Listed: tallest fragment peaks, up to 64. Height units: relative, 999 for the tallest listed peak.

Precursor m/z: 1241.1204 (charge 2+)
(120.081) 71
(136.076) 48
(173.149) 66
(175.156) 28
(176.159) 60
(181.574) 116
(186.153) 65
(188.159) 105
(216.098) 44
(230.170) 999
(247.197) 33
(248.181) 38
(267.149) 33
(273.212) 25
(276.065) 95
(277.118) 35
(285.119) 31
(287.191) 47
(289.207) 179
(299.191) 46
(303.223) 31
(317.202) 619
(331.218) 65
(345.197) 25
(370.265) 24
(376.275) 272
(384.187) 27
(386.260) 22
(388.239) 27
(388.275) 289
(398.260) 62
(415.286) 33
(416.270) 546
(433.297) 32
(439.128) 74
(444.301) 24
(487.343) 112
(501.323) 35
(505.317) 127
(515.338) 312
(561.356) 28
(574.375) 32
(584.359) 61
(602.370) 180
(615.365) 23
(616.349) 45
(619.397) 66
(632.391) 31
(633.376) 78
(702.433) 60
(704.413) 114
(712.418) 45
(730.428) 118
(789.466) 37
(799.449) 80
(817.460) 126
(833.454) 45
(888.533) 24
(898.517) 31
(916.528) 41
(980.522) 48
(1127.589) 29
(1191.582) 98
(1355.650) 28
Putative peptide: [TMT6plex]-SVVSQSVC[Carbamidomethyl]DYFFEAQEK[TMT6plex] 99%
Calculated monoisotopic mass: 2480.2299 Da; Error: -1.5 ppm; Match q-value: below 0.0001; Protein match: AP-3 complex subunit mu-1 (Ap3m1, Q9JKC8); Protein's organism: Mus musculus; Precursor neutral mass: 2480.226 Da; Order not shown by the fragments: C8-D9
Annotation:
imm F	120.081
imm Y	136.076
int SQ	216.098
whole tag	230.170
int C[Carbamidomethyl]D	276.065
int FE	277.118
a_1	289.207
b_1	317.202
y_1	376.275
a_2	388.275
b_2-H2O	398.260
b_2	416.270
int C[Carbamidomethyl]DY	439.128
a_3	487.343
y_2	505.317
b_3	515.338
a_4	574.375
b_4-H2O	584.359
b_4	602.370
y_3-H2O	615.365
y_3-NH3	616.349
y_3	633.376
a_5	702.433
y_4	704.413
b_5-H2O	712.418
b_5	730.428
a_6	789.466
b_6-H2O	799.449
b_6	817.460
y_5	833.454
a_7	888.533
b_7-H2O	898.517
b_7	916.528
y_6	980.522
y_7	1127.589
b_9	1191.582

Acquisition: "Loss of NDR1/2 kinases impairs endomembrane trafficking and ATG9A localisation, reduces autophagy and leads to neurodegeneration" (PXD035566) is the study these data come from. Organism of origin: Mus musculus. The sample: strain: C57BL/6J background; material: hippocampus; time: postnatal day 20; extract: total proteome (phospho-enrichment flow-through), high-pH reversed-phase fraction; tmt mix: 5 control and 5 Ndr1/2 double knockout hippocampi; fraction: high-pH fraction 4. Proteins were proteolysed with trypsin. Instrument: Orbitrap Eclipse, HCD.